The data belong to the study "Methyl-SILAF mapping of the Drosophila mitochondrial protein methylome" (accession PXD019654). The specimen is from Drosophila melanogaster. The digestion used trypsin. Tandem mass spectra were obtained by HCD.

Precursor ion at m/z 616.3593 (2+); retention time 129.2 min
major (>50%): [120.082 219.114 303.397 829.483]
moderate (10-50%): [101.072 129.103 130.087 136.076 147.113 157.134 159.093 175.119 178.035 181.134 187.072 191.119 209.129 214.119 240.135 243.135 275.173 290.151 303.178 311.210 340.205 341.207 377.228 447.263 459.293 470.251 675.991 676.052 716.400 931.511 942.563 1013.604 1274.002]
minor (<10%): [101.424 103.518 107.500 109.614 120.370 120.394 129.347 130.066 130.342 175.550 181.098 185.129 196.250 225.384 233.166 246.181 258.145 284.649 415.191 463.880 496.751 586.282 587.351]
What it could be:
#1 AFAILEQALGAK, probability 0.99
Formula: C57H94N14O16; Calculated monoisotopic mass: 1230.6972 Da; Mass error: +5.5 ppm; Matched intensity: 42%; Cleavages seen: 8 of 11; From protein: AT02348p (UQCR-C2, Q9VV75); Position in protein: 275-286; Species: Drosophila melanogaster; Cleavage: one end was not made by the enzyme; Stretches of unproven order: A1-F2, A8-L9, G10-A11
Ion assignments:
F immonium	120.082
b2+	219.114
y8+	829.483
b3+	290.151
a2+	191.119
y1-H2O+	129.103
y1+	147.113
y7+	716.400
y9+	942.563
y10+	1013.604
y1-NH3+	130.087
y3+	275.173
y5+	459.293
Q immonium	101.072
y3-NH3+	258.145
y6+	587.351